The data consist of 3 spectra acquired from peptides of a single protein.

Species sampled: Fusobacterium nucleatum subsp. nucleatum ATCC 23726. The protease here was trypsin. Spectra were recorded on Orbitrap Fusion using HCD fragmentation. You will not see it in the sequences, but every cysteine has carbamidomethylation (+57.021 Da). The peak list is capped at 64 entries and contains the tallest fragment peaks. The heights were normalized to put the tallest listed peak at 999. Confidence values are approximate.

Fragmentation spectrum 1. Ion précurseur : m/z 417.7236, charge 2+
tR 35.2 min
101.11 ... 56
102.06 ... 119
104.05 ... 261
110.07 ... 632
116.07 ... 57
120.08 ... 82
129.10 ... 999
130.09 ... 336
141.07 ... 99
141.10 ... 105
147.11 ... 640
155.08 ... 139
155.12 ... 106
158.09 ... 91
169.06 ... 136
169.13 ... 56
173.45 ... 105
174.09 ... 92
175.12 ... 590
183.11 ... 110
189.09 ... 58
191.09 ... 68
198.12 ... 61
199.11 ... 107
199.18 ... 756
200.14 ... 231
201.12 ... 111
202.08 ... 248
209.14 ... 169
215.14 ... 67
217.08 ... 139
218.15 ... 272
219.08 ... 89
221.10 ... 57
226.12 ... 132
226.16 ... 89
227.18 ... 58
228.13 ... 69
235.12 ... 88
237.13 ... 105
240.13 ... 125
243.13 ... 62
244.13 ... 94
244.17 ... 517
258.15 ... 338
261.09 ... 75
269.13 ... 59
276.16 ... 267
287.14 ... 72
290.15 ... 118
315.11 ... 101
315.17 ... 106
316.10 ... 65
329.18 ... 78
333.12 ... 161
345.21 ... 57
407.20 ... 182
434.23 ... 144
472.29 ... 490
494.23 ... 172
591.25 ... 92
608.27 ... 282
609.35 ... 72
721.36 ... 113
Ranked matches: {"LINSMEK": 0.99}
Peak labels: 101.11 K immonium, 102.06 E immonium, 104.05 M immonium, 129.10 y1-H2O, 130.09 y1-NH3, 147.11 y1, 199.18 a2, 227.18 b2, 258.15 y2-H2O, 276.16 y2, 315.11 internal NSM-H2O, 315.17 internal INS, 333.12 internal NSM, 407.20 y3, 494.23 y4, 591.25 y5-NH3, 608.27 y5, 721.36 y6

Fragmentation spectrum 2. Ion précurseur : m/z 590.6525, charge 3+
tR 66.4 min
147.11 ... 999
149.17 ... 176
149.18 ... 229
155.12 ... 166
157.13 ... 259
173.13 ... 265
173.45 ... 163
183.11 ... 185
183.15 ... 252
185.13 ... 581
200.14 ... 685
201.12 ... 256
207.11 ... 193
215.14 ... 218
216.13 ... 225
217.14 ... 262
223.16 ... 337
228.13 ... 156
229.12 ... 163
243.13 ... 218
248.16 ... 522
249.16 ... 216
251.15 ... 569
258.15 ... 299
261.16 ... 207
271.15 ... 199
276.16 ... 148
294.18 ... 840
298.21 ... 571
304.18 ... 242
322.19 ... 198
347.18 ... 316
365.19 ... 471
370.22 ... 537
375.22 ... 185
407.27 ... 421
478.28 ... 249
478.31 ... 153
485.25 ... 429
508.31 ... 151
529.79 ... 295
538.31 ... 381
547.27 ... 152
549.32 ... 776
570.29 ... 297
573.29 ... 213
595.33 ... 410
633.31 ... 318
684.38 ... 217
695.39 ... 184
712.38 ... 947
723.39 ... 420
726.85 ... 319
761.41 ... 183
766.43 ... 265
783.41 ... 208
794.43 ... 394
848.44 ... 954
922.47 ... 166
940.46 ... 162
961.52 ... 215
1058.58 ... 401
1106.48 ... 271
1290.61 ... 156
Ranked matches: {"NIHLAYPISKEEVEK": 0.99}
Peak labels: 147.11 y1, 200.14 a2, 228.13 b2, 258.15 y2-H2O, 276.16 y2, 322.19 internal HLA, 347.18 b3-H2O, 365.19 b3, 375.22 y3, 478.28 b4, 485.25 internal HLAY, 529.79 y9^2, 549.32 b5, 633.31 y5, 684.38 a6, 712.38 b6, 761.41 y6, 848.44 y7, 961.52 y8, 1058.58 y9

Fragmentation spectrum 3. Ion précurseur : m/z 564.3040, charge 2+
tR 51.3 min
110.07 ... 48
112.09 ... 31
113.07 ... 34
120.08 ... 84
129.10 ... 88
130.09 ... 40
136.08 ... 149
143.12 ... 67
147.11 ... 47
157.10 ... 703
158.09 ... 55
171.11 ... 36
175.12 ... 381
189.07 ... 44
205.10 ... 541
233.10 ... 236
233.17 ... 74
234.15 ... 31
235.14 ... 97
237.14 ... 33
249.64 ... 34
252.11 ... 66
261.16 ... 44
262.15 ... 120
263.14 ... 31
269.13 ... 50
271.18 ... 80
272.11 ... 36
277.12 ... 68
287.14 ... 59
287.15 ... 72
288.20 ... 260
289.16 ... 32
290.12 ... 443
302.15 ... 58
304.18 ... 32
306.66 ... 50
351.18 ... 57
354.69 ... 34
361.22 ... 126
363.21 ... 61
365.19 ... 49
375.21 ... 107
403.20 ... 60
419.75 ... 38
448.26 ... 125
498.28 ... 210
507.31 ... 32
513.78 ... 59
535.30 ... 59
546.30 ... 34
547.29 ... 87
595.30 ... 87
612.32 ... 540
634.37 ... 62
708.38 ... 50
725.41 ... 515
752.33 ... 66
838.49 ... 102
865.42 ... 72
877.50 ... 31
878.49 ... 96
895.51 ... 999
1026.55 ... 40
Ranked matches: {"TMGLINHVSR": 0.99}
Peak labels: 110.07 H immonium, 112.09 R-NH3 immonium, 143.12 internal GL-CO, 158.09 y1-NH3, 171.11 internal GL, 175.12 y1, 189.07 internal MG, 205.10 a2, 233.10 b2, 237.14 internal HV, 252.11 internal NH, 262.15 y2, 272.11 b3-H2O, 290.12 b3, 302.15 internal MGL, 306.66 y5^2, 351.18 internal NHV, 354.69 y6-NH3^2, 361.22 y3, 363.21 y6^2, 365.19 internal INH, 375.21 a4, 403.20 b4, 419.75 y7^2, 448.26 y8^2, 498.28 y4, 513.78 y9^2, 595.30 y5-NH3, 612.32 y5, 708.38 y6-NH3, 725.41 y6, 838.49 y7, 877.50 y8-H2O, 878.49 y8-NH3, 895.51 y8, 1026.55 y9

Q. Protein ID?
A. Heat-inducible transcription repressor HrcA (hrcA, Q8RH08).

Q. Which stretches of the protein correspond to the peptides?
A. NIHLAYPISKEEVEK (174-188), TMGLINHVSR (325-334), LINSMEK (339-345).

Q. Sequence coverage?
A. 9% coverage, from 32 of 351 residues.